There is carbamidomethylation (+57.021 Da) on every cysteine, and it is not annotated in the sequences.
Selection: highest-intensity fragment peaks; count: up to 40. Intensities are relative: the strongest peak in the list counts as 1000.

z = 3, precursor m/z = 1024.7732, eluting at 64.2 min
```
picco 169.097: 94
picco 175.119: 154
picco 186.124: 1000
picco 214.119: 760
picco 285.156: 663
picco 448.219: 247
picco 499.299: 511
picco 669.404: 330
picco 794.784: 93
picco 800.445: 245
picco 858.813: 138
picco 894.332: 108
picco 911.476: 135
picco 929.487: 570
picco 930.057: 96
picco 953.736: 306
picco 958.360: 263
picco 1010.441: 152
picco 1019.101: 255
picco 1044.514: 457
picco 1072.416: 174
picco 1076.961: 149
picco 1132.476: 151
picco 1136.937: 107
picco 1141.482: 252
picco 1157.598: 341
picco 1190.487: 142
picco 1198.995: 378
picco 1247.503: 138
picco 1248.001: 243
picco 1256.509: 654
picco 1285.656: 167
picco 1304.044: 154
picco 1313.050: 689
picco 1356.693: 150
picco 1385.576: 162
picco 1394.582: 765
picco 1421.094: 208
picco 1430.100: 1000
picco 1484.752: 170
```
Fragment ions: nothing assigned
Best candidate: unknown
Measured neutral mass: 3071.298 Da

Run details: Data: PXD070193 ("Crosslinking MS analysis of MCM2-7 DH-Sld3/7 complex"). Origin (species): Saccharomyces cerevisiae. The sample: run type: fraction series; material: purified MCM2-7 double hexamer-Sld3/Sld7 protein complex; treatment: BS3 crosslinking; dose: 5 mM BS3; extract: tryptic peptides, size exclusion enriched crosslinked peptides; fraction: SEC fraction 7. Digestion enzyme: trypsin. The measurements were made on Orbitrap Fusion Lumos.